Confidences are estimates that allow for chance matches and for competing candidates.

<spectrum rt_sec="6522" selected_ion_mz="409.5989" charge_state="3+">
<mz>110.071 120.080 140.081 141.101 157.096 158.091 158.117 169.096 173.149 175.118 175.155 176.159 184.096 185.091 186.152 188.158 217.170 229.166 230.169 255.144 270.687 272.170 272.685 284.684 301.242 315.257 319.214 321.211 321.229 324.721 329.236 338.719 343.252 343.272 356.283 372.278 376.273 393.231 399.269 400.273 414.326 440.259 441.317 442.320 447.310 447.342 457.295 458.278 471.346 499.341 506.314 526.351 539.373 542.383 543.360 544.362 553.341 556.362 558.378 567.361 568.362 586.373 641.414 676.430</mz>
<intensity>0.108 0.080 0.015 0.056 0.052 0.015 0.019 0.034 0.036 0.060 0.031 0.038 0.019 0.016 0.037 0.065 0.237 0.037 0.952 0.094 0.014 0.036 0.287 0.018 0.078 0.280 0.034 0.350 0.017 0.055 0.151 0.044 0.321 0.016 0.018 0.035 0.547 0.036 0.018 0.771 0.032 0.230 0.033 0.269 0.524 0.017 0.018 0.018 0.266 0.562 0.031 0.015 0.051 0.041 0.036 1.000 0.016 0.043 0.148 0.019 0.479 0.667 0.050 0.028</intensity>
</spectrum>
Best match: [+229.1629]-IGVSPPAK[+229.1629] [firm]
Modified residues: a TMT 6/10/11-plex tag on the N-terminus and a TMT 6/10/11-plex tag on K8
Formula: C51[13C]8H101N11[15N]2O14
Error: -4.2 ppm
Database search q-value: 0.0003
Measured neutral mass: 1225.775 Da
Annotated peaks:
mz,ion
376.27,y1
447.31,y2
544.36,y3
272.69,y3(2+)
641.41,y4
321.21,y4(2+)
343.25,b1
400.27,b2
499.34,b3
586.37,b4
526.35,y3-H2O
568.36,b4-H2O
315.26,a1
372.28,a2
471.35,a3
558.38,a4
141.10,internal PA-CO
157.10,internal GV
169.10,internal PA
185.09,internal SP
230.17,intact tag

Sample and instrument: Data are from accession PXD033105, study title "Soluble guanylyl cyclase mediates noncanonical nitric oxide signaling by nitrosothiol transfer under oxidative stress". Organisms in this study: Mus musculus and Rattus norvegicus. Peptides were produced with trypsin as the protease. Instrument: Q Exactive HF.